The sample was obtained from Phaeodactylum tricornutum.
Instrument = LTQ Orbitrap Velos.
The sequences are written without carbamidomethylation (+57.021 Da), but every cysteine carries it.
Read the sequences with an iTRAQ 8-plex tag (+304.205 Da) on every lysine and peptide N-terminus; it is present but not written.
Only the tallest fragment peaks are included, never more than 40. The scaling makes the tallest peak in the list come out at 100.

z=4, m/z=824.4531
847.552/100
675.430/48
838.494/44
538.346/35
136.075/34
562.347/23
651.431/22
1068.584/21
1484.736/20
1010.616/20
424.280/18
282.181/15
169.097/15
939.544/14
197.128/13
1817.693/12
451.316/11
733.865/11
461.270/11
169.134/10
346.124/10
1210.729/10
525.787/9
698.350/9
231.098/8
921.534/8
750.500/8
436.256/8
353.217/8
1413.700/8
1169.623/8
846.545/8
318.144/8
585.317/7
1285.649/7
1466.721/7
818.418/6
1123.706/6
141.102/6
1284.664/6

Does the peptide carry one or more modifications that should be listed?
No modifications to list.

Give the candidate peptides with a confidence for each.
GSILYTETDEAPALATFSLYPVISK 99%

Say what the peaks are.
136.075,imm. Y
141.102,internal AP-CO
169.097,internal AP
169.134,internal PV-CO
197.128,internal PV
231.098,internal TE
282.181,internal PAL
346.124,internal ETD
353.217,internal APAL
424.280,y(5) 2+
451.316,y(1)
538.346,y(2)
562.347,b(3)
651.431,y(3)
675.430,b(4)
750.500,y(4)
838.494,b(5)
847.552,y(5)
921.534,b(6)-H2O
939.544,b(6)
1010.616,y(6)
1068.584,b(7)
1123.706,y(7)
1169.623,b(8)
1210.729,y(8)
1284.664,b(9)
1285.649,b(9) 13C
1413.700,b(10)
1466.721,b(11)-H2O
1484.736,b(11)

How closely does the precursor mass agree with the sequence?
Expected m/z 824.4547; deviation -1.9 ppm.